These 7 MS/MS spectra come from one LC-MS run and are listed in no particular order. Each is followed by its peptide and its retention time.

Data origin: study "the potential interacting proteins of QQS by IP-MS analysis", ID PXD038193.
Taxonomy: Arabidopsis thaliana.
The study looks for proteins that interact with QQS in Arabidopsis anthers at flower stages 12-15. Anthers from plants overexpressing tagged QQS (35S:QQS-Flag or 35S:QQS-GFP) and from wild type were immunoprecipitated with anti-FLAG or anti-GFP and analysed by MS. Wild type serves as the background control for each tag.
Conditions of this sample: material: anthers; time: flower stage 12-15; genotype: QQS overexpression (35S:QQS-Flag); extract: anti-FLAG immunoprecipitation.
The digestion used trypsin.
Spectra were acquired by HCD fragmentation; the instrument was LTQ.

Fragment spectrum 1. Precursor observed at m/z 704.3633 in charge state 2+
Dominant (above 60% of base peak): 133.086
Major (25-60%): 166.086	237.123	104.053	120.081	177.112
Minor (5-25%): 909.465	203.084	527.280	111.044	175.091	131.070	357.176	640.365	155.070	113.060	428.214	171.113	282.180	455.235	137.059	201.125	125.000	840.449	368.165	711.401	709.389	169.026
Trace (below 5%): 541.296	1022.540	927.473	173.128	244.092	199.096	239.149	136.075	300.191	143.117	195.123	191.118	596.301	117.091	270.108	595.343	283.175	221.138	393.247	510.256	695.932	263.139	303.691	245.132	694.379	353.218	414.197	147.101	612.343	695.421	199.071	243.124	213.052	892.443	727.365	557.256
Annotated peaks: 166.086: y1 +F, 237.123: y2 +A, 368.165: y3 +M, 171.113: b2 +VA, 527.280: b5 +INE, 640.365: b6 +I, 711.401: b7 +A, 840.449: b8 +E, 927.473: b9 +S, 510.256: b5-NH3, 694.379: b7-NH3, 909.465: b9-H2O, 1022.540: b10-H2O, 143.117: a2, 173.128: SI-CO internal, 175.091: MA-CO internal, 201.125: SI internal, 203.084: MA internal, 244.092: NE internal, 245.132: IM internal, 357.176: INE internal, 428.214: AINE internal, 104.053: imm(M), 120.081: imm(F)
Likeliest peptide: VAINEIAESIMAF
Estimated confidence: 0.99
Lower-ranked matches: none close
Recorded at 55.8 min

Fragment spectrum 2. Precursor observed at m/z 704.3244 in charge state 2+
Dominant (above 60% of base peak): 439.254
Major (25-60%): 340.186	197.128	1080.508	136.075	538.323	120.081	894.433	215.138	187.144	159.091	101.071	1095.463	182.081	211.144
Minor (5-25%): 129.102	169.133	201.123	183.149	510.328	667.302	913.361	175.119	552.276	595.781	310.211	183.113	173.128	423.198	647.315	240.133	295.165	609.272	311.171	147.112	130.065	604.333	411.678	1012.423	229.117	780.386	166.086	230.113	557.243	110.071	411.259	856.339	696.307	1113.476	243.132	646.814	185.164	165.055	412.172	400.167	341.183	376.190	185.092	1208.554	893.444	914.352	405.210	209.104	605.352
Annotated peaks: 182.081: y1 +Y, 295.165: y2 +L, 209.104: b2 +HA, 423.198: b4 +DV, 609.272: b5 +W, 696.307: b6 +S, 856.339: b7 +C[Carbamidomethyl], 913.361: b8 +G, 1012.423: b9 +V, 1113.476: b10 +T, 557.243: b10²⁺, 1095.463: b10-H2O, 1208.554: b11-H2O, 110.071: imm(H), 136.075: imm(Y), 159.091: imm(W)
Likeliest peptide: HADVWSC[Carbamidomethyl]GVTLY
Estimated confidence: 0.99
Lower-ranked matches: none close
Recorded at 42.0 min

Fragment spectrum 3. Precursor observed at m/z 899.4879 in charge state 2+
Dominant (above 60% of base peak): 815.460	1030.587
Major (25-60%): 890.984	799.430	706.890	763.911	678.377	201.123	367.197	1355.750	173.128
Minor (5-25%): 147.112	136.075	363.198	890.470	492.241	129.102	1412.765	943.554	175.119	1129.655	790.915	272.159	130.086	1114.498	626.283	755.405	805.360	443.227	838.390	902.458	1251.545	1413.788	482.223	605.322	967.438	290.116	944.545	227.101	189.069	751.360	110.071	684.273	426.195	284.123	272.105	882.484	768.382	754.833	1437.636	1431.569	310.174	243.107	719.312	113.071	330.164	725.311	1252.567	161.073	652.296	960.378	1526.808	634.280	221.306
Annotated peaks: 175.119: y1 +R, 363.198: y3 +TS, 492.241: y4 +E, 605.322: y5 +L, 815.460: y7 +PL, 943.554: y8 +K, 1030.587: y9 +S, 1129.655: y10 +V, 1355.750: y12 +PE, 678.377: y12²⁺, 1412.765: y13 +G, 706.890: y13²⁺, 1526.808: y14 +N, 763.911: y14²⁺, 799.430: y15²⁺ +A, 201.123: b2 +SL, 272.159: b3 +A, 443.227: b5 +NG, 768.382: b8 +PEV, 790.915: y15-NH3²⁺, 426.195: b5-NH3, 652.296: b7-NH3, 751.360: b8-NH3, 838.390: b9-NH3, 173.128: a2, 227.101: PE internal, 243.107: ANG internal, 284.123: GPE internal
Likeliest peptide: SLANGPEVSKPLLETSR
Estimated confidence: 0.99
Lower-ranked matches: none close
Recorded at 27.5 min

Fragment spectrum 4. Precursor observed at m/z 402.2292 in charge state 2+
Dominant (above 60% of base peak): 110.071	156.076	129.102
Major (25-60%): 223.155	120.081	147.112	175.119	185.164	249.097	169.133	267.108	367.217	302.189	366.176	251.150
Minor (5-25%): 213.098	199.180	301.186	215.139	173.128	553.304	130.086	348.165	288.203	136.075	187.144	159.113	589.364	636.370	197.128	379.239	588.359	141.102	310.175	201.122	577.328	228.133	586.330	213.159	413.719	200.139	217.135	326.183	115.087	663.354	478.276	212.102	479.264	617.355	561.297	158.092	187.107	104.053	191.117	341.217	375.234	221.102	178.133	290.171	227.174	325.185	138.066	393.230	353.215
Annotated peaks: 156.076: y1 +H, 213.098: y2 +G, 326.183: y3 +L, 553.304: y5 +LN, 251.150: b2 +HI, 478.276: b4 +LN, 138.066: y1-H2O, 212.102: y4-NH3²⁺, 325.185: y6-NH3²⁺, 223.155: a2, 341.217: ILN internal, 110.071: imm(H)
Likeliest peptide: HILNLGH
Estimated confidence: 0.90
Lower-ranked matches: none close
Recorded at 15.9 min

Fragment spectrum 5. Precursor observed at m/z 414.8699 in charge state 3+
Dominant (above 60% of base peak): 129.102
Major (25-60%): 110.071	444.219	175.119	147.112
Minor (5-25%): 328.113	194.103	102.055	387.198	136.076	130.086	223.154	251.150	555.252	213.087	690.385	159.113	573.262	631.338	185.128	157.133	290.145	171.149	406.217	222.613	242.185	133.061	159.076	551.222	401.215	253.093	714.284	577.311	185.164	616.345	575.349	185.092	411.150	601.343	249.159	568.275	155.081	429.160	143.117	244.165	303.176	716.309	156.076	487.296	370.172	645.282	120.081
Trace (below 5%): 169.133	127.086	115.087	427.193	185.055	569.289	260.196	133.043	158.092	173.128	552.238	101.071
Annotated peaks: 175.119: y1 +R, 290.145: y2 +D, 387.198: y3 +P, 194.103: y3²⁺, 444.219: y4 +G, 222.613: y4²⁺, 573.262: y5 +E, 242.185: b2 +LK, 569.289: b5 +PDD, 158.092: y1-NH3, 370.172: y3-NH3, 427.193: y4-NH3, 555.252: y5-H2O, 328.113: PDD internal, 429.160: PDDT internal, 102.055: imm(E)
Likeliest peptide: LKPDDTEGPDR
Estimated confidence: 0.98
Lower-ranked matches: none close
Recorded at 8.1 min

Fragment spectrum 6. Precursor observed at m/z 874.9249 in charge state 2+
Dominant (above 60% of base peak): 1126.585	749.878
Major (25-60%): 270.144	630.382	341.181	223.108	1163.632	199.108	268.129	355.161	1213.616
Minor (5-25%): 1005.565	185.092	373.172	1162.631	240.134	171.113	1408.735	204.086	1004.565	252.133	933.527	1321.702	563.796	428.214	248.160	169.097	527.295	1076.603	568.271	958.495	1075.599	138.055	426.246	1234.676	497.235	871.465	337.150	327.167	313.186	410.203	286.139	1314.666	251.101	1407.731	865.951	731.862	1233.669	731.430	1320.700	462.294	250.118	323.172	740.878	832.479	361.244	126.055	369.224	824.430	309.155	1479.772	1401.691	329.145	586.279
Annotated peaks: 369.224: y3 +PPR, 426.246: y4 +G, 527.295: y5 +T, 871.465: y9, 958.495: y10 +S, 1126.585: y12 +PA, 563.796: y12²⁺, 1213.616: y13 +S, 1314.666: y14 +T, 1401.691: y15 +S, 749.878: y16²⁺ +P, 251.101: b2 +SY, 740.878: y16-H2O²⁺, 223.108: a2, 252.133: GPP internal, 268.129: PST-H2O internal, 286.139: PST internal, 373.172: PSTS internal
Likeliest peptide: SYPSTSPASSSAVTGPPR
Estimated confidence: 0.99
Lower-ranked matches: none close
Recorded at 19.0 min

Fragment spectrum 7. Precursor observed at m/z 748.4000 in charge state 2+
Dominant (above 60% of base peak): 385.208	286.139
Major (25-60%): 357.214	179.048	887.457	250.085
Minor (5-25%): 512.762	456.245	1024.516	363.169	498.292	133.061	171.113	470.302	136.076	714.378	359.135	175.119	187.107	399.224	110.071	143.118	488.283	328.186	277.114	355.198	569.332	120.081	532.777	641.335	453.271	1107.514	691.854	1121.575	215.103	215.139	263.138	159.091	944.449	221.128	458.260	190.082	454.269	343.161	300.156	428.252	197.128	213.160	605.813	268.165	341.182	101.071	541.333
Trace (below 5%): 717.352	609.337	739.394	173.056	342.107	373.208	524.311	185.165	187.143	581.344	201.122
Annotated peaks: 175.119: y1 +R, 488.283: y4 +IAE, 717.352: y6 +ND, 887.457: y8 +GL, 1024.516: y9 +H, 512.762: y9²⁺, 605.813: y11²⁺ +SV, 641.335: y12²⁺ +A, 691.854: y13²⁺ +T, 215.139: b2 +IT, 373.208: b4 +AS, 609.337: b6 +VH, 197.128: b2-H2O, 268.165: b3-H2O, 355.198: b4-H2O, 454.269: b5-H2O, 187.143: a2, 581.344: a6, 739.394: precursor-H2O²⁺, 300.156: DIA internal, 343.161: LND internal, 456.245: LNDI internal, 110.071: imm(H)
Likeliest peptide: ITASVHGLNDIAER
Estimated confidence: 0.99
Lower-ranked matches: none close
Recorded at 25.9 min